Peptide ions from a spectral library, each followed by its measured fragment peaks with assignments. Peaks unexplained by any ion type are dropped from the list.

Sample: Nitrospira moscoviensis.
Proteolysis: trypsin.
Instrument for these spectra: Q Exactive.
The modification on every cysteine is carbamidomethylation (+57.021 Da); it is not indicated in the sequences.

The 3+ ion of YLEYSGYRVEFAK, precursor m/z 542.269
(120.080,28) (imm F)
(129.102,24) (y1-H2O)
(130.085,17) (y1-NH3)
(136.075,100) (imm Y)
(147.112,16) (y1)
(201.122,6) (y2-NH3)
(215.138,7) (int. LE-CO)
(218.149,6) (y2)
(243.133,4) (int. LE)
(249.158,24) (a2)
(277.154,7) (b2)
(610.312,7) (y10²⁺)
(674.827,4) (y11²⁺)
(969.505,4) (y8)
(1056.545,8) (y9)
Confidence in the match: very high

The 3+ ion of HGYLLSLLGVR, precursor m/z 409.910
(86.097,100) (imm L/I)
(110.071,13) (imm H)
(136.076,7) (imm Y)
(158.092,7) (y1-NH3)
(175.119,18) (y1)
(195.087,16) (b2)
(331.208,39) (y3)
(340.141,7) (b3-H2O)
(358.148,29) (b3)
(444.293,42) (y4)
(471.232,20) (b4)
(584.318,13) (b5)
(644.400,13) (y6)
(653.336,8) (b6-H2O)
Confidence in the match: very high

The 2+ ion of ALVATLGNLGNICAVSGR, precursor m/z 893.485
(157.132,27) (a2)
(175.117,25) (y1)
(185.127,73) (b2)
(284.196,39) (b3)
(319.171,28) (y3)
(438.271,32) (b5-H2O)
(649.309,33) (y6)
(933.448,87) (y9)
(1046.534,23) (y10)
(1160.575,33) (y11)
(1217.602,100) (y12)
(1330.677,22) (y13)
(1502.749,24) (y15)
Confidence in the match: very high

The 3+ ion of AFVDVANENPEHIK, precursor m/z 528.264
(110.071,35) (imm H)
(120.080,100) (imm F)
(129.102,21) (y1-H2O)
(130.085,7) (y1-NH3)
(143.117,7) (int. VA-CO)
(147.112,15) (y1)
(171.112,6) (int. VA)
(187.107,20) (int. VD-CO)
(191.117,61) (a2)
(215.102,20) (int. VD)
(219.112,23) (b2)
(244.092,6) (int. NE)
(251.149,7) (int. HI)
(260.195,6) (y2)
(397.253,6) (y3)
(623.348,18) (y5)
(737.395,5) (y6)
(980.480,9) (y8)
(1051.517,8) (y9)
Confidence in the match: very high